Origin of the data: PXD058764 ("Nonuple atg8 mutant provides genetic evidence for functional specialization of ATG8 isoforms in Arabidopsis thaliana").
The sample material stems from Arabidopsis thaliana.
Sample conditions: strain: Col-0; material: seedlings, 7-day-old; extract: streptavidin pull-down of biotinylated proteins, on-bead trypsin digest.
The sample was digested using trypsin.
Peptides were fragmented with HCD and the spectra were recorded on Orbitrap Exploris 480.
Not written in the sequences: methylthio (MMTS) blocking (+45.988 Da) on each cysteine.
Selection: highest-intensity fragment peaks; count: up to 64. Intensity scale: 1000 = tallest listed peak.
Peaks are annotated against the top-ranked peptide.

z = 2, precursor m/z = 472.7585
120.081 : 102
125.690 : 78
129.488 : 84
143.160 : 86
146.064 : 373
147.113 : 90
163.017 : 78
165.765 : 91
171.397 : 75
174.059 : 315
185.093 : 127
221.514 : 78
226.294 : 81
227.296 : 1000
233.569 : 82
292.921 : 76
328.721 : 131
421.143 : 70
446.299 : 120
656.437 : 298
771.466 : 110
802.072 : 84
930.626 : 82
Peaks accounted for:
* 147.11 = y1
* 446.30 = y4
* 656.44 = y6
* 328.72 = y6++
* 771.47 = y7
* 174.06 = b1
* 146.06 = a1
Likeliest peptide: (ac)-MDPLSVLK
Confidence: 0.98
Modifications: acetylation on the N-terminus
Elemental formula: C42H73N9O13S
Monoisotopic mass: 943.5049 Da
Explained intensity: 39%
Cleavages seen: 4 of 7
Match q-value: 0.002
Order not fixed by the main ion series: P3-L4, S5-L7